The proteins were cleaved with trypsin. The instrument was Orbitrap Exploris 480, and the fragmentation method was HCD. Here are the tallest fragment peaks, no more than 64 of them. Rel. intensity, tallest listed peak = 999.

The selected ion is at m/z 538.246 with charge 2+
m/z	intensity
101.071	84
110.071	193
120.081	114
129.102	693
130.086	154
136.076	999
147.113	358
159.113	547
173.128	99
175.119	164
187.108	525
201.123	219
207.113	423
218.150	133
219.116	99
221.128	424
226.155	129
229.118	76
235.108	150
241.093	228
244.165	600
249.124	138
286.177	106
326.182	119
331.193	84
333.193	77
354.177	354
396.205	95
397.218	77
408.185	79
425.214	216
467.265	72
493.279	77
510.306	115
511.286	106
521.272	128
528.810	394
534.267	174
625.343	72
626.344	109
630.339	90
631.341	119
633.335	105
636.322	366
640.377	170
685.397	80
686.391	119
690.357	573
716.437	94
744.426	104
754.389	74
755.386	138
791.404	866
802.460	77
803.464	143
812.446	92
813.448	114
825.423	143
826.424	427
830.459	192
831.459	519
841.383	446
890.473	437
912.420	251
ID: YAGSSNYWK [0.99]
Modifications: none
Theoretical neutral mass: 1074.4771 Da
Explained intensity: 24%
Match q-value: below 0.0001
Precursor neutral mass: 1074.477 Da
Order not shown by the fragments: G3-Y7
Interpreted peaks:
101.071	84	?
110.071	193	?
120.081	114	?
129.102	693	y1-H2O
130.086	154	y1-NH3
136.076	999	imm(Y)
147.113	358	y1
159.113	547	?
173.128	99	?
175.119	164	?
187.108	525	?
201.123	219	?
207.113	423	a2
218.150	133	?
219.116	99	?
221.128	424	?
226.155	129	?
229.118	76	?
235.108	150	b2
241.093	228	?
244.165	600	?
249.124	138	?
286.177	106	?
326.182	119	?
331.193	84	?
333.193	77	y2
354.177	354	?
396.205	95	?
397.218	77	?
408.185	79	?
425.214	216	?
467.265	72	?
493.279	77	?
510.306	115	?
511.286	106	?
521.272	128	?
528.810	394	?
534.267	174	?
625.343	72	?
626.344	109	?
630.339	90	?
631.341	119	?
633.335	105	?
636.322	366	?
640.377	170	?
685.397	80	?
686.391	119	?
690.357	573	?
716.437	94	?
744.426	104	?
754.389	74	?
755.386	138	?
791.404	866	?
802.460	77	?
803.464	143	?
812.446	92	?
813.448	114	?
825.423	143	?
826.424	427	?
830.459	192	?
831.459	519	?
841.383	446	y7
890.473	437	?
912.420	251	y8